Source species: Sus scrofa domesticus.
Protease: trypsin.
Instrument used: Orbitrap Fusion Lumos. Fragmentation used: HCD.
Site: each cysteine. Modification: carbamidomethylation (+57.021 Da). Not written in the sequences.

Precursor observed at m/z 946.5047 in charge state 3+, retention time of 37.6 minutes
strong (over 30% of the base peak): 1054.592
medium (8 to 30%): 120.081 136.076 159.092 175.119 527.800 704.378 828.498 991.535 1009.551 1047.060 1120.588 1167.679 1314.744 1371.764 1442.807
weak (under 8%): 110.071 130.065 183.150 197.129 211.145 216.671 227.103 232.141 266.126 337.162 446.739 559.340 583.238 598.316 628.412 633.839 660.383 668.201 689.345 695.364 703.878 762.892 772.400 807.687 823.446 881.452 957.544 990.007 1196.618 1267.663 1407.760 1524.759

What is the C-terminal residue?
Arginine, R.

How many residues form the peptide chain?
Residues: 26.

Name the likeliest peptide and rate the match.
GHAAPILYSVWAEAGFLPEAELLNLR [99%]

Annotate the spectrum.
mz,ion
110.071,Imm-H
120.081,Imm-F
136.076,Imm-Y
159.092,Imm-W
175.119,y1
183.150,int PI-CO
211.145,int PI
227.103,int PE
266.126,b3
337.162,b4
446.739,b9-H2O^2
527.800,y9^2
598.316,b11^2
628.412,y5
633.839,b12^2
660.383,b7
689.345,b13-H2O^2
823.446,b8
828.498,y7
957.544,y8
991.535,b10-H2O
1009.551,b10
1054.592,y9
1167.679,y10
1314.744,y11
1371.764,y12
1442.807,y13

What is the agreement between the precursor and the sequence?
From the calculated m/z, 946.5043, an error of +0.4 ppm follows.

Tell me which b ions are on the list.
b3, b4, b7, b8, b10, b11 and b12.

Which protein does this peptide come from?
Transketolase (TKT, A0A8D2BKD7), residues 188 to 213 (other genes whose proteins hold it: 3).

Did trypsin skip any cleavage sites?
None.